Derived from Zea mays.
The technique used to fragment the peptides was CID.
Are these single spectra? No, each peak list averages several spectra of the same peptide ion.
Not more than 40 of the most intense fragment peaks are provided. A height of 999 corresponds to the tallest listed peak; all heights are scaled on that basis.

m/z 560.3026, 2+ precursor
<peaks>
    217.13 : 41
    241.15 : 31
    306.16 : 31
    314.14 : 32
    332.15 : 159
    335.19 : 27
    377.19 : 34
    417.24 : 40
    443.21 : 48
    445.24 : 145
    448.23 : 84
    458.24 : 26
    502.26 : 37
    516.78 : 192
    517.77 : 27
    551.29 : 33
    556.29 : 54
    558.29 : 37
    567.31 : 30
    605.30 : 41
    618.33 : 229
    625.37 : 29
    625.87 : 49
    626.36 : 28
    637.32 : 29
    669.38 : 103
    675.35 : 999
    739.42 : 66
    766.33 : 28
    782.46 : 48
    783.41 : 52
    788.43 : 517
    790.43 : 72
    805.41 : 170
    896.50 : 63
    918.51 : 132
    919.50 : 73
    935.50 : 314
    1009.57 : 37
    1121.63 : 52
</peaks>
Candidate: SPFLGGLAAMR [99%]
Formula: C50H82N14O13S; Calculated monoisotopic mass: 1118.5906 Da; Intensity explained: 67%; Backbone bonds with an ion: 8 of 10; Residues whose order the peaks leave open: G6-L7, M10-R11
Annotation: 306.16 y2; 314.14 b3-H2O; 332.15 b3; 377.19 y3; 417.24 a4; 445.24 b4; 448.23 y4; 502.26 b5; 516.78 y10^2+; 551.29 prec-H2O^2+; 618.33 y6; 675.35 y7; 788.43 y8; 935.50 y9